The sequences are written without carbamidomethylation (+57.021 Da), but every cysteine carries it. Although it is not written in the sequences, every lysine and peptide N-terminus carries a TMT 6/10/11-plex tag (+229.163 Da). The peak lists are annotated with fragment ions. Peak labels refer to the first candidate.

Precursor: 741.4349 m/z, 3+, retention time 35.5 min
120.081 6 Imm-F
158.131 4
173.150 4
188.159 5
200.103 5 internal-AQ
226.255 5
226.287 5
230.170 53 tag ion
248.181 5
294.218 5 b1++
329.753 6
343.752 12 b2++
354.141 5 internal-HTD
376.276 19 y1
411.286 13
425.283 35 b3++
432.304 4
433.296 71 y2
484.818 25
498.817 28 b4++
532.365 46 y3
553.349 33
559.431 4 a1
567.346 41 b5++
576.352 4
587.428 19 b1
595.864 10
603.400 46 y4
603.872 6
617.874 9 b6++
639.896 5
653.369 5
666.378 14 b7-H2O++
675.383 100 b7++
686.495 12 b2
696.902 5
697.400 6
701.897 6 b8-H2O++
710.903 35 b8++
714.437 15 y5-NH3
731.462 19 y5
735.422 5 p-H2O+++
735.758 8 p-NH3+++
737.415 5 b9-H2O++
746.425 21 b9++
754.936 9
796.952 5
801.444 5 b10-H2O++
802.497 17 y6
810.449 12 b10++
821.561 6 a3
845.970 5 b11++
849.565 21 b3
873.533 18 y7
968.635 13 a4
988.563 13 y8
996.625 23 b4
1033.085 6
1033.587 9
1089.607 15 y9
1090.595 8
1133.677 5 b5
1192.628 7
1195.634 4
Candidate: KVYFHTDAAQAVGK (0.99)
Theoretical neutral mass: 2221.2828 Da
Backbone bonds with an ion: 13 of 13
Observed mass: 2221.283 Da

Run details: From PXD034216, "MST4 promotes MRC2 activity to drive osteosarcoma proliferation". This one is from Homo sapiens. Sample conditions: strain: SaOS-2; material: osteosarcoma cells; tmt mix: MST4 overexpression and empty vector control, three replicates each. Proteins were proteolysed with trypsin. The spectra come from Orbitrap Fusion, and fragmentation was by HCD.